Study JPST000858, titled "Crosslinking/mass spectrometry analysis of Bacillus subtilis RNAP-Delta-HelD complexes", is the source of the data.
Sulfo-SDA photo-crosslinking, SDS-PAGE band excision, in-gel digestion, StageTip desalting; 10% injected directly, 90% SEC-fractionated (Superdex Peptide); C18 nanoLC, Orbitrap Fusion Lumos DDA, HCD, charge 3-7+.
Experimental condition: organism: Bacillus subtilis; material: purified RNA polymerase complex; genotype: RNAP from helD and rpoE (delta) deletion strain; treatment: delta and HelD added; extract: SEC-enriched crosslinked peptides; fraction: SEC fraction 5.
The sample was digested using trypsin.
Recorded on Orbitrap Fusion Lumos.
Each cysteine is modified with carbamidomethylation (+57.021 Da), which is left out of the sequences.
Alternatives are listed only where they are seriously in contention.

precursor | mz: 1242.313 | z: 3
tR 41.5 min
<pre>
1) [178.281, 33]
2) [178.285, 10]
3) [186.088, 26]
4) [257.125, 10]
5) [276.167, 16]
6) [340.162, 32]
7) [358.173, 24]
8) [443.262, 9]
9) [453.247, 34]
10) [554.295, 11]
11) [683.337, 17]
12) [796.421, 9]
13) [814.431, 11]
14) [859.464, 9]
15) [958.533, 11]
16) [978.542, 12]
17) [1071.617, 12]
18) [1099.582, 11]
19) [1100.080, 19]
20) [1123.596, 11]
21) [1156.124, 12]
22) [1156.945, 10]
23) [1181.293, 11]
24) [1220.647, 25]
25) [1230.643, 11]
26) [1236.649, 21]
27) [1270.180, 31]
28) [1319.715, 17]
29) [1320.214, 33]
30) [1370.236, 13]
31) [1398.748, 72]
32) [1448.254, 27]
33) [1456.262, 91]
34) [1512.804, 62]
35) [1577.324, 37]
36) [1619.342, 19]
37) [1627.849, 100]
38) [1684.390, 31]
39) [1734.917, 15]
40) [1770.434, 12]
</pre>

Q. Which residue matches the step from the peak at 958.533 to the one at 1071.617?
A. The spacing comes out at 113.084. That corresponds to leucine or isoleucine (L/I), residue mass 113.084.

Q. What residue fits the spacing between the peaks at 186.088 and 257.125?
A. Gap of 71.037 observed, consistent with residue mass 71.037 for alanine (A).

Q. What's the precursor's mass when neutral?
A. 3723.917 Da, where the mass equals 3 times (m/z − 1.00728).

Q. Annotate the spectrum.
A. 276.167 -> y2; 859.464 -> y8; 958.533 -> y9; 1071.617 -> y10; 1099.582 -> y19++; 1156.124 -> y20++; 1220.647 -> y21++; 1270.180 -> y22++; 1319.715 -> y23++; 1370.236 -> y24++; 1398.748 -> y25++; 1456.262 -> y26++; 1512.804 -> y27++; 1577.324 -> y28++; 1627.849 -> y29++; 1684.390 -> y30++; 1734.917 -> y31++; 1156.945 -> y31+++; 1770.434 -> y32++; 186.088 -> b2; 257.125 -> b3; 358.173 -> b4; 814.431 -> b8; 1619.342 -> y29-NH3++; 340.162 -> b4-H2O; 453.247 -> b5-H2O; 554.295 -> b6-H2O; 683.337 -> b7-H2O; 796.421 -> b8-H2O; 1236.649 -> precursor-NH3+++; 1100.080 -> y19++ 13C; 1320.214 -> y23++ 13C

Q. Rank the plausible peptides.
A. GQATITEIDGTVVEINEVRDKQQEIVVQGAVETR
Reliability: 99%
Alternatives: none close